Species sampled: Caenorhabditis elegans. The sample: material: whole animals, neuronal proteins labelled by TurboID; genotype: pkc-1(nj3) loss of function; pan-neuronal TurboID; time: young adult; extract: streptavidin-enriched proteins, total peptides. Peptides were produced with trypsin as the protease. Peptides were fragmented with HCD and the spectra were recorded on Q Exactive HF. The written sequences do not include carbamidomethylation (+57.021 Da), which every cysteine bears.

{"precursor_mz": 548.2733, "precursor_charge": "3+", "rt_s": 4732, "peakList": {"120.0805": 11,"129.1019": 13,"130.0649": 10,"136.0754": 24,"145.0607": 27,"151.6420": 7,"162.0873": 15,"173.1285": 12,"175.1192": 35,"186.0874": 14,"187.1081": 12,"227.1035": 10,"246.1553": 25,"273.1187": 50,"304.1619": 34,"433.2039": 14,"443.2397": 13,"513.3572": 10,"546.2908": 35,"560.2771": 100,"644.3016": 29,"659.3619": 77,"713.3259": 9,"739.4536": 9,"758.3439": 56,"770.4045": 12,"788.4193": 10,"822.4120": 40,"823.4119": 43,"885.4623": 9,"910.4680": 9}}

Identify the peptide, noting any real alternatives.
SIRDGDNPELLEER
Estimated probability: 0.99

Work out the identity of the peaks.
y(1) 175.1192; y(2) 304.1619; y(3) 433.2039; y(4) 546.2908; y(5) 659.3619; y(6) 788.4193; y(7) 885.4623; y(7)(2+) 443.2397; b(6) 644.3016; b(7) 758.3439; y(6)-H2O 770.4045; y(12)-NH3(2+) 713.3259; a(2) 173.1285; int(PE) 227.1035